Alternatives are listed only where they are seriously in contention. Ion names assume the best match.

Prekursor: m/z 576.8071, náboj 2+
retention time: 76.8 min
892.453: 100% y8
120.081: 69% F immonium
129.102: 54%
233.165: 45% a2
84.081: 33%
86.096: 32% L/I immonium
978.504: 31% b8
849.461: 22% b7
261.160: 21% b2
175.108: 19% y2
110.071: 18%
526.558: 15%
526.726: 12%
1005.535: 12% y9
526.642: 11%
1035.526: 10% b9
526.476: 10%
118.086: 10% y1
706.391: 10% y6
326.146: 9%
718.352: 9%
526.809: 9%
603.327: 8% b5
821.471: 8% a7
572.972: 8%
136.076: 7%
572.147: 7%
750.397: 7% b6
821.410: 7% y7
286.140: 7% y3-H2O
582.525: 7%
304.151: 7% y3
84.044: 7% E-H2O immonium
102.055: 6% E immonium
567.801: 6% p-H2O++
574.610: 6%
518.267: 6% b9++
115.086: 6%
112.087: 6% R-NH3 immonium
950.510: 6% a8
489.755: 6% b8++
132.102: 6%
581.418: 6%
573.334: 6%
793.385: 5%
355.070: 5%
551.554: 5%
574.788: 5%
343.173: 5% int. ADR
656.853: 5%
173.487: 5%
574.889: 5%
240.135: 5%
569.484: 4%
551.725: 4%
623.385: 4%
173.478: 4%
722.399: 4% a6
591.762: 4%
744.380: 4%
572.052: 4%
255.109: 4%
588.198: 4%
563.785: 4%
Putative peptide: FLADRFVEGV
Est. probability: 0.99
PTMs: none
Calculated mass: 1151.5975 Da
Error: +1.9 ppm
Matched intensity: 60%
Bonds covered: 9 of 9
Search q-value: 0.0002
Protein match: Methionine--tRNA ligase, cytoplasmic (MARS1, P56192)
Position in protein: 395-404
Neutral mass: 1151.600 Da
Residues the ladder does not order: none

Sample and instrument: The sample material stems from Homo sapiens. Conditions of this sample: run type: fraction series; strain: SK-N-MC expressing HLA-A*02:01; material: cells; health: Ewing sarcoma; treatment: interferon gamma; dose: 100 IU/mL; time: 24 h; extract: HLA class I peptides (bb7.2 immunoprecipitation); fraction: 5. There was no protease digestion in this experiment. Peptides were fragmented with HCD and the spectra were recorded on Orbitrap Fusion.